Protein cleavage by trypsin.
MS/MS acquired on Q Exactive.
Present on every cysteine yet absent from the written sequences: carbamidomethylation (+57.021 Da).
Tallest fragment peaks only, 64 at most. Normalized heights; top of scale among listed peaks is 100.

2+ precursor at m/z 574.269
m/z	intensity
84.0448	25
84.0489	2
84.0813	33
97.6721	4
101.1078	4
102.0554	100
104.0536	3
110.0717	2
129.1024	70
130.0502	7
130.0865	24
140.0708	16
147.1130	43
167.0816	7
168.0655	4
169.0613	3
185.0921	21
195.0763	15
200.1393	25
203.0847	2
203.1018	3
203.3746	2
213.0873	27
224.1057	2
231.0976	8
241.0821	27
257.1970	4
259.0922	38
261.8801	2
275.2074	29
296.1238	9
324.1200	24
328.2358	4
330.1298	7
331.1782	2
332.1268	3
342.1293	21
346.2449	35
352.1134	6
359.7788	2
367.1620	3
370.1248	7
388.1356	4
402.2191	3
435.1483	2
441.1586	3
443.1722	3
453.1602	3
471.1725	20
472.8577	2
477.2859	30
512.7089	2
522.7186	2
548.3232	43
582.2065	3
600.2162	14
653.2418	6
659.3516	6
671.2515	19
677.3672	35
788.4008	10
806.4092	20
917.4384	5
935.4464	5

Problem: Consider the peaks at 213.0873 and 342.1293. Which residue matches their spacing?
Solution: The spacing of 129.0420 matches glutamate (E), whose residue mass is 129.0426.

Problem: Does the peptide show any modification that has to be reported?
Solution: Yes. Mods: cyclisation to pyroglutamate on the N-terminus.

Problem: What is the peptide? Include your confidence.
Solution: [Gln->pyro-Glu]-QTEEEAMAKK (firm)

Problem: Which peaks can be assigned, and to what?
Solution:
mz,ion
84.0448,a1
84.0813,immonium K-NH3
101.1078,immonium K
102.0554,immonium E
104.0536,immonium M
129.1024,y1-H2O
130.0865,y1-NH3
147.1130,y1
185.0921,a2
195.0763,b2-H2O
200.1393,internal AK
203.0847,internal AM
203.1018,internal TE-CO
213.0873,b2
231.0976,internal TE
241.0821,internal EE-H2O
257.1970,y2-H2O
259.0922,internal EE
275.2074,y2
324.1200,b3-H2O
328.2358,y3-H2O
330.1298,internal EEA
331.1782,internal MAK
332.1268,internal EAM
342.1293,b3
346.2449,y3
370.1248,internal EEE-H2O
388.1356,internal EEE
402.2191,internal AMAK
453.1602,b4-H2O
471.1725,b4
477.2859,y4
548.3232,y5
582.2065,b5-H2O
600.2162,b5
653.2418,b6-H2O
659.3516,y6-H2O
671.2515,b6
677.3672,y6
788.4008,y7-H2O
806.4092,y7
917.4384,y8-H2O
935.4464,y8

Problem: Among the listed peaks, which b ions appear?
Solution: b2, b3, b4, b5 and b6.